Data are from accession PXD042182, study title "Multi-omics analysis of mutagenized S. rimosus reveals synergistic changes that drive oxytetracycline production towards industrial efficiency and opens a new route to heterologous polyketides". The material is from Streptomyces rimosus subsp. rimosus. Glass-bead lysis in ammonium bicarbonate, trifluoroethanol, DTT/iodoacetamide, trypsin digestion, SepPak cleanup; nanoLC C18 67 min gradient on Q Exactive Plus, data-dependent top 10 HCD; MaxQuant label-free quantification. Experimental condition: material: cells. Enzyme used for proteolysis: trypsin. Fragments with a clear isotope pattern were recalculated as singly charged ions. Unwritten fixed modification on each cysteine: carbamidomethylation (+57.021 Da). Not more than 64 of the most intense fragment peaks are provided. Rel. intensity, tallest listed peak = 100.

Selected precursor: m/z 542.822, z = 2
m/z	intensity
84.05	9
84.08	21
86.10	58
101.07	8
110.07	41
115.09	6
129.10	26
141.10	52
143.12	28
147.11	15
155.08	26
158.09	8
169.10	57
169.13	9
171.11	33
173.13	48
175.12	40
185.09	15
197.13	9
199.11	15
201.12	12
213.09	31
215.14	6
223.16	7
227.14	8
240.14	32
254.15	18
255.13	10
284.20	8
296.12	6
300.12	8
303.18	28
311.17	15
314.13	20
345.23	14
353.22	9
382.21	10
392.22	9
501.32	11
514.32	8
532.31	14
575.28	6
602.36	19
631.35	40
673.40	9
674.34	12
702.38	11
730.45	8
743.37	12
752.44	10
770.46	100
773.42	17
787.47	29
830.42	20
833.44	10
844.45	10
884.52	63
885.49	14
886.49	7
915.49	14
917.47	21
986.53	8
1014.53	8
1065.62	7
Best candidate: TVPGVVGQTVK
Estimated confidence: 0.99
Theoretical neutral mass: 1083.6288 Da; Bonds covered: 5 of 10; Protein match: non-specific serine/threonine protein kinase (pknB1, A0ABY3Z2C0)
Assigned peaks: 884.52 y9 | 173.13 a2 | 787.47 y8 | 129.10 y1-H2O | 84.08 immonium K-NH3 | 254.15 internal VPG | 147.11 y1 | 532.31 y5 | 201.12 b2 | 84.05 immonium Q-NH3 | 353.22 internal VPGV | 101.07 immonium Q | 730.45 y7